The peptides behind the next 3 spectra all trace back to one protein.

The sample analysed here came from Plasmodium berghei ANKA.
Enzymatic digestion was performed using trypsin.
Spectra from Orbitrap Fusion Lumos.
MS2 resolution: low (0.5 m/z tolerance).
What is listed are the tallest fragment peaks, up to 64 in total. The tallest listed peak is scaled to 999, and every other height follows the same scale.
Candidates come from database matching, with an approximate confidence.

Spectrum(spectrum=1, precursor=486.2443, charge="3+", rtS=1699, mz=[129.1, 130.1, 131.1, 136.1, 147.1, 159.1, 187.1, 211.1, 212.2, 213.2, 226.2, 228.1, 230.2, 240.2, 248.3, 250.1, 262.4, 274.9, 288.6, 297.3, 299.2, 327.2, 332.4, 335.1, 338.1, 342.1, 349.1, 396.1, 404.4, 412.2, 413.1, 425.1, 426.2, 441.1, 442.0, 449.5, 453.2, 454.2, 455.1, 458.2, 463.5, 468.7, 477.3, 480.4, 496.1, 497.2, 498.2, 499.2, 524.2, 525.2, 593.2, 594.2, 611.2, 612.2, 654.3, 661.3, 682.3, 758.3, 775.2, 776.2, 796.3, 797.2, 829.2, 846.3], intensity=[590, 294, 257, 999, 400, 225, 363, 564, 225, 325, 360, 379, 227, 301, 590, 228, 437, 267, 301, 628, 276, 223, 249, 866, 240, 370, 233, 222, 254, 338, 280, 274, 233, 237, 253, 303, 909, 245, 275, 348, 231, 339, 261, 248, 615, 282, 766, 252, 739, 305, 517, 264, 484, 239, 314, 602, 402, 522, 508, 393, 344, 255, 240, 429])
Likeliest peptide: ARPQASANYYSTK (confidence 99%)
Peaks accounted for: imm Y at 136.1 | y1 at 147.1 | b2 at 228.1 | y2-H2O at 230.2 | y3 at 335.1 | b7^2 at 342.1 | b4 at 453.2 | b4 M+1 at 454.2 | y4 at 498.2 | y4 M+1 at 499.2 | b5 at 524.2 | b5 M+1 at 525.2 | b6 at 611.2 | b6 M+1 at 612.2 | y5 at 661.3 | b7 at 682.3 | y6 at 775.2 | b8 at 796.3 | y7 at 846.3

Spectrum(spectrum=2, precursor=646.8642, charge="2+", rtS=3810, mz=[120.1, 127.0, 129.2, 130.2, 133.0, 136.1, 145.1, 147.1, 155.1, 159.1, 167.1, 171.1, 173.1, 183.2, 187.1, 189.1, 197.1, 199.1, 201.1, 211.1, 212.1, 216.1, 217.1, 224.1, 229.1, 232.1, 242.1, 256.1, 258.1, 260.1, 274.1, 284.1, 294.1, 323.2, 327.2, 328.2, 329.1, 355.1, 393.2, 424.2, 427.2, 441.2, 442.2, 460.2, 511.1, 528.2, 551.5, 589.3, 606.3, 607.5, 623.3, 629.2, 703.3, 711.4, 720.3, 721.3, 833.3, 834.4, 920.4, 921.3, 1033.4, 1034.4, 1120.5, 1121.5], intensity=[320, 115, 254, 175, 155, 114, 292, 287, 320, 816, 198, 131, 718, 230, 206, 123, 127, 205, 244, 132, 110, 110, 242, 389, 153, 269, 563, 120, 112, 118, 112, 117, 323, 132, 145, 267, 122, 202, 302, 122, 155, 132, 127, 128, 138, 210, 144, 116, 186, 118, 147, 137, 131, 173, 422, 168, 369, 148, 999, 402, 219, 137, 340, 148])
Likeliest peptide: ATSLSINNVVFK (confidence 99%)
Peaks accounted for: imm F at 120.1 | y1 at 147.1 | b2 at 173.1 | b3 at 260.1 | y2 at 294.1 | b4-H2O at 355.1 | y3 at 393.2 | b5 at 460.2 | y5 at 606.3 | y6-NH3 at 703.3 | y6 at 720.3 | y6 M+1 at 721.3 | y7 at 833.3 | y7 M+1 at 834.4 | y8 at 920.4 | y8 M+1 at 921.3 | y9 at 1033.4 | y9 M+1 at 1034.4 | y10 at 1120.5 | y10 M+1 at 1121.5

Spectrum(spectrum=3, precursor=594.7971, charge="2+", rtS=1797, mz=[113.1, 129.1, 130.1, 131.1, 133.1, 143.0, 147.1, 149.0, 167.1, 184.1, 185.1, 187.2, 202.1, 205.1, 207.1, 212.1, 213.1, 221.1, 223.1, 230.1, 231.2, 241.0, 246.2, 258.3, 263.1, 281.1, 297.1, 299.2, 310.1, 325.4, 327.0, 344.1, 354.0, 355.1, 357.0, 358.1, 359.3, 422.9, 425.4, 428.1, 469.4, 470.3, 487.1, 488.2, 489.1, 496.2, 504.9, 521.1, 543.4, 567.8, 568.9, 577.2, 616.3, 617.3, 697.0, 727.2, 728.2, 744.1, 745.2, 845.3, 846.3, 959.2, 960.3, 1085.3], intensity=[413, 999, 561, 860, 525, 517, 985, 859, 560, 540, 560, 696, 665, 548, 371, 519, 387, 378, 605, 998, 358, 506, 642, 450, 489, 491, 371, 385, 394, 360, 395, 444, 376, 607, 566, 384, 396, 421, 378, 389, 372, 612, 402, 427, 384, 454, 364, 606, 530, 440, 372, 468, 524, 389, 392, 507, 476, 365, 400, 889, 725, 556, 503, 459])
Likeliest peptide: NDNTQQEIVK (confidence 99%)
Peaks accounted for: y1 at 147.1 | a2 at 202.1 | b2-H2O at 212.1 | b2 at 230.1 | y2 at 246.2 | b3 at 344.1 | y3 at 359.3 | y4 at 488.2 | y5 at 616.3 | y6 at 744.1 | y7 at 845.3

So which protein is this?
guanylate cyclase (PBANKA_0910300, A0A509ALT1).